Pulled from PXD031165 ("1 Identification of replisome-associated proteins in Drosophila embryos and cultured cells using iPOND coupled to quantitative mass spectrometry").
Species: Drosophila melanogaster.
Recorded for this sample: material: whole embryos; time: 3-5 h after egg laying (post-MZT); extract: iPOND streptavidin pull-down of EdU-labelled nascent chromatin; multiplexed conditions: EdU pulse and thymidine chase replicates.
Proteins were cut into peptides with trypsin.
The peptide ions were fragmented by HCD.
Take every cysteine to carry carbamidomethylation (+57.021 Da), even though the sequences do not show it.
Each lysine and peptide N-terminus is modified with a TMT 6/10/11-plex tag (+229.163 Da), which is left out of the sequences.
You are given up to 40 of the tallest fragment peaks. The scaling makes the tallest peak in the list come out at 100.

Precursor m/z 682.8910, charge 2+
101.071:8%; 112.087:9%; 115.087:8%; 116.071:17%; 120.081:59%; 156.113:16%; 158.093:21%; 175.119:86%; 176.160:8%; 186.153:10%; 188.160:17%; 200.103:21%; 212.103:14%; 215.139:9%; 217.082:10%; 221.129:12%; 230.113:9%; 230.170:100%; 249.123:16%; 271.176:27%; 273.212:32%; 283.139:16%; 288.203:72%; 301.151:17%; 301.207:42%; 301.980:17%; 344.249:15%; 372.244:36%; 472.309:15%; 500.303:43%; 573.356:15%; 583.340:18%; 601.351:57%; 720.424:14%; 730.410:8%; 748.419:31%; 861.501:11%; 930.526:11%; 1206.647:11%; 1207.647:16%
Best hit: AAQTFLSEIR, confident, 99%
Calculated monoisotopic mass: 1363.7663 Da
Error: +0.9 ppm
Share of listed intensity explained: 87%
Bond coverage: 8 of 9
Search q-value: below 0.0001
Marked peaks: 175.119 [y1]; 288.203 [y2]; 301.207 [b1]; 372.244 [b2]; 500.303 [b3]; 601.351 [b4]; 748.419 [b5]; 861.501 [b6]; 158.093 [y1-NH3]; 271.176 [y2-NH3]; 583.340 [b4-H2O]; 730.410 [b5-H2O]; 930.526 [b7-H2O]; 273.212 [a1]; 344.249 [a2]; 472.309 [a3]; 573.356 [a4]; 720.424 [a5]; 200.103 [AQ internal]; 212.103 [QT-H2O internal]; 217.082 [SE internal]; 221.129 [TF-CO internal]; 230.113 [QT internal]; 249.123 [TF internal]; 283.139 [AQT-H2O internal]; 301.151 [AQT internal]; 101.071 [Q immonium]; 112.087 [R-NH3 immonium]; 120.081 [F immonium]; 230.170 [intact tag]